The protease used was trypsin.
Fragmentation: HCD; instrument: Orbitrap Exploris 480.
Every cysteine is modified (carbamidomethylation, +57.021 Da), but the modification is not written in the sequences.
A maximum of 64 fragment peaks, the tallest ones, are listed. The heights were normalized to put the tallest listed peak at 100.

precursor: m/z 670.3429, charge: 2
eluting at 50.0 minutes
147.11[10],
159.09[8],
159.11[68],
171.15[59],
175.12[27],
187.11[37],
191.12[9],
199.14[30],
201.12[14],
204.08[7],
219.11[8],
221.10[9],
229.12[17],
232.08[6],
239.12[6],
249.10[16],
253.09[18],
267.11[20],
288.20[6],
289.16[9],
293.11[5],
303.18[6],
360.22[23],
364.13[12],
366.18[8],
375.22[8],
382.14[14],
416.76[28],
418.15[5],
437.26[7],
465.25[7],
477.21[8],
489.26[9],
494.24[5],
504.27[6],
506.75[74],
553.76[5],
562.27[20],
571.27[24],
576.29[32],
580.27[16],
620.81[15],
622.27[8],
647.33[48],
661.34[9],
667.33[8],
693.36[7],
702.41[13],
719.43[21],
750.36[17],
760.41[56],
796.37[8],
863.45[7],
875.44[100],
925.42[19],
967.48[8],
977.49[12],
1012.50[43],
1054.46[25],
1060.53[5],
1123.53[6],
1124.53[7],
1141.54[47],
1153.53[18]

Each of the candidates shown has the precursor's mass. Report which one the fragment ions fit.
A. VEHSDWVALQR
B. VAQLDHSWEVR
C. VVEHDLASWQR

VVEHDLASWQR, listed as C. For the b and y ions, the match counts are 5 for A, 2 for B and 16 for C.

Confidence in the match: confident, 99%
Identified fragments: y1 = 175.12, y2 = 303.18, y3 = 489.26, y4 = 576.29, y5 = 647.33, y6 = 760.41, y7 = 875.44, y8 = 1012.50, y8++ = 506.75, y9 = 1141.54, y9++ = 571.27, y10++ = 620.81, b2 = 199.14, b4 = 465.25, b5 = 580.27, b6 = 693.36, y9-H2O = 1123.53, b5-H2O = 562.27, a2 = 171.15, parent-H2O++ = 661.34, VE-CO internal = 201.12, VE internal = 229.12, EH-CO internal = 239.12, EH-H2O internal = 249.10, HD internal = 253.09, EH internal = 267.11, EHD-H2O internal = 364.13, VEH internal = 366.18, EHD internal = 382.14, W immonium = 159.09, y9-H2O M+1 = 1124.53
Probable co-eluting peptide: SVVEEEYEVEK, charge 2, m/z 670.32; its peaks: y1 = 147.11, b2 = 187.11, y3 = 375.22, y4 = 504.27, y5 = 667.33, y6 = 796.37, y7 = 925.42, y8 = 1054.46, y9 = 1153.53